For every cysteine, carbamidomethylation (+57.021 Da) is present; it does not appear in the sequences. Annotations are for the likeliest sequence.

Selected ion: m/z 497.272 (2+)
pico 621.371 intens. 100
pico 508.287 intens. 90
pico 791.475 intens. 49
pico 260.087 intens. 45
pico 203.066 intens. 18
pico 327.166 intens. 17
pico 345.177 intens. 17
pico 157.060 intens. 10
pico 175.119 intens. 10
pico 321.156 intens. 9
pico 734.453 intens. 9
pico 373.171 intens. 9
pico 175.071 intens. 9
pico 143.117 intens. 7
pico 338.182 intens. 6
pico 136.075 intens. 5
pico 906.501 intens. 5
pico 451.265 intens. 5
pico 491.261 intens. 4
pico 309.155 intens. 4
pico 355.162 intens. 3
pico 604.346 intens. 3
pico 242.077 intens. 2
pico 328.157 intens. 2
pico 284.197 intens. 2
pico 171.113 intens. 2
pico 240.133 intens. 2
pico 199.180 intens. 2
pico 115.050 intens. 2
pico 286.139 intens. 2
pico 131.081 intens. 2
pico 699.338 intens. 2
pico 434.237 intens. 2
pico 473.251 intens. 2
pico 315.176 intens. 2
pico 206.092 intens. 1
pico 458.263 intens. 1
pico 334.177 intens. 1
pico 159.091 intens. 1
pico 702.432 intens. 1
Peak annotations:
* 136.08 = immonium Y
* 143.12 = GL-28 internal
* 171.11 = GL internal
* 175.07 = a2
* 175.12 = y1
* 203.07 = b2
* 242.08 = b3-18
* 260.09 = b3
* 284.20 = GLL internal
* 286.14 = DGL internal
* 321.16 = y2-17
* 334.18 = GLY internal
* 338.18 = y2
* 345.18 = a4
* 355.16 = b4-18
* 373.17 = b4
* 434.24 = y3-17
* 451.27 = y3
* 491.26 = y4-17
* 508.29 = y4
* 604.35 = y5-17
* 621.37 = y5
* 734.45 = y6
* 791.48 = y7
* 906.50 = y8
Peptide call: SDGLLGLYR - 99%
PTMs: none | Chemical formula: C44H72N12O14 | Share of listed intensity explained: 89% | Measured neutral mass: 992.529 Da | Residues whose order the peaks leave open: none

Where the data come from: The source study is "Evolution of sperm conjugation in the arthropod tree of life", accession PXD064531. Sample conditions: organism: Lepyronia quadrangularis; material: spermatostyles (pooled from several males); extract: SDS-PAGE gel slice, in-gel tryptic digest; fraction: gel slice 4. The digestion used trypsin. The instrument was Orbitrap Fusion Lumos.